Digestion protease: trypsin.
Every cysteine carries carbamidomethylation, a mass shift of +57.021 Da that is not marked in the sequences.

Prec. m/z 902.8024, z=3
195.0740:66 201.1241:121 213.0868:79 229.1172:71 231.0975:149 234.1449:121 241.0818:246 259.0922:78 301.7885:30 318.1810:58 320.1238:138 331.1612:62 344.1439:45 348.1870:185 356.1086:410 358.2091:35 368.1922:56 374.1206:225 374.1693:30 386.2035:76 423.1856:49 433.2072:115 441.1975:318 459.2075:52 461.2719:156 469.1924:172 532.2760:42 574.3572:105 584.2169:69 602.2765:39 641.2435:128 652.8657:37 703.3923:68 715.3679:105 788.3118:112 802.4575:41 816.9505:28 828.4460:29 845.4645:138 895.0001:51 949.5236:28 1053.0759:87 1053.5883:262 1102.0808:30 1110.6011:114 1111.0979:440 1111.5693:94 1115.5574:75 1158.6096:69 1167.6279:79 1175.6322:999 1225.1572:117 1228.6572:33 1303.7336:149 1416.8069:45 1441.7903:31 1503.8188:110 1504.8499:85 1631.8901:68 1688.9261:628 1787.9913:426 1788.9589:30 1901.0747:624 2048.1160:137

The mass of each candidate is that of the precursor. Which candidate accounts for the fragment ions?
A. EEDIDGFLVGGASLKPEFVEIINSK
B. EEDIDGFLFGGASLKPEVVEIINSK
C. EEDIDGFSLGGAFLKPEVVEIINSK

Option A, EEDIDGFLVGGASLKPEFVEIINSK. Matched b and y fragment ions: 20 for A, 13 for B and 12 for C.

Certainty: 0.99
Fragment assignments: 234.1449 (y2); 348.1870 (y3); 461.2719 (y4); 574.3572 (y5); 703.3923 (y6); 802.4575 (y7); 949.5236 (y8); 1175.6322 (y10); 1303.7336 (y11); 1416.8069 (y12); 1503.8188 (y13); 1631.8901 (y15); 1688.9261 (y16); 1787.9913 (y17); 1901.0747 (y18); 2048.1160 (y19); 1053.0759 (y20++); 1110.6011 (y21++); 259.0922 (b2); 374.1206 (b3); 331.1612 (y3-NH3); 1158.6096 (y10-NH3); 1102.0808 (y21-NH3++); 241.0818 (b2-H2O); 356.1086 (b3-H2O); 469.1924 (b4-H2O); 584.2169 (b5-H2O); 641.2435 (b6-H2O); 788.3118 (b7-H2O); 231.0975 (a2); 201.1241 (internal SL); 229.1172 (internal DI); 318.1810 (internal GFL); 320.1238 (internal DGF); 344.1439 (internal DID); 374.1693 (internal PEF); 433.2072 (internal IDGF); 715.3679 (internal PEFVEI)